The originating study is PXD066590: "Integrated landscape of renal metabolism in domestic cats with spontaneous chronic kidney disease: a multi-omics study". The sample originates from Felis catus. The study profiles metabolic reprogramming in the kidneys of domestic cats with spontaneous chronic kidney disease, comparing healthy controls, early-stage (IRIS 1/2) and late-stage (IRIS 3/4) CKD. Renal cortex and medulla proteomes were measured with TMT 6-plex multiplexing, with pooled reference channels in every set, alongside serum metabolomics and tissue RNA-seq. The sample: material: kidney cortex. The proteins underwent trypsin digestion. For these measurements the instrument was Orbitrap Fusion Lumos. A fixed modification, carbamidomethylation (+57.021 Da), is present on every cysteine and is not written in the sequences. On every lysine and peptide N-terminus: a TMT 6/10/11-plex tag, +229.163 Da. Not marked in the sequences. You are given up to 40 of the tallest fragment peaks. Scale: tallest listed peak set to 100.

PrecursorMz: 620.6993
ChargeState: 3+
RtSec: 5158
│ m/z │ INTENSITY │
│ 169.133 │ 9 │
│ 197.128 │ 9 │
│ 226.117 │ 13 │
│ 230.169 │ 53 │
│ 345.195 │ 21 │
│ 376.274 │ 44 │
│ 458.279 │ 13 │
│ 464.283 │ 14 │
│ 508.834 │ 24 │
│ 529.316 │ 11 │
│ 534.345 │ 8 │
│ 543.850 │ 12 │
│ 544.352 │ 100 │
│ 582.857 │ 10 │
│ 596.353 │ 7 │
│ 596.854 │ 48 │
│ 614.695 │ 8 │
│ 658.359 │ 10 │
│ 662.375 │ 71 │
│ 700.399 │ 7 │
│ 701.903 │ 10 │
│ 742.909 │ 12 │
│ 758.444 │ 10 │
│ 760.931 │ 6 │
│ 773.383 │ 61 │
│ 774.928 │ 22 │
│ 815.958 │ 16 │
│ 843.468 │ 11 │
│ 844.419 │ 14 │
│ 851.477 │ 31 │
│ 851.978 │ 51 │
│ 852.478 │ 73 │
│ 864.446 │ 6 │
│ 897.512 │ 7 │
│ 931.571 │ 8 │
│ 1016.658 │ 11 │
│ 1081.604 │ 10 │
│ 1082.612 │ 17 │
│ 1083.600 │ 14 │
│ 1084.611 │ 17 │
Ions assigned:
y1: 376.274
y4: 1016.658
y4^2: 508.834
y5^2: 544.352
y8^2: 701.903
y9^2: 758.444
b1: 345.195
b2: 458.279
b3: 529.316
b4: 658.359
b5: 773.383
b6: 844.419
b9^2: 742.909
p-H2O^3: 614.695
intact tag: 230.169
Peptide call: DLAEDAPWKK
Posterior probability: 99%
Modifications: only the fixed ones
Formula: C77[13C]12H141N16[15N]3O23
Calculated monoisotopic mass: 1859.0761 Da
Error: -0.0 ppm
Share of listed intensity explained: 45%
Cleavages seen: 7 of 9
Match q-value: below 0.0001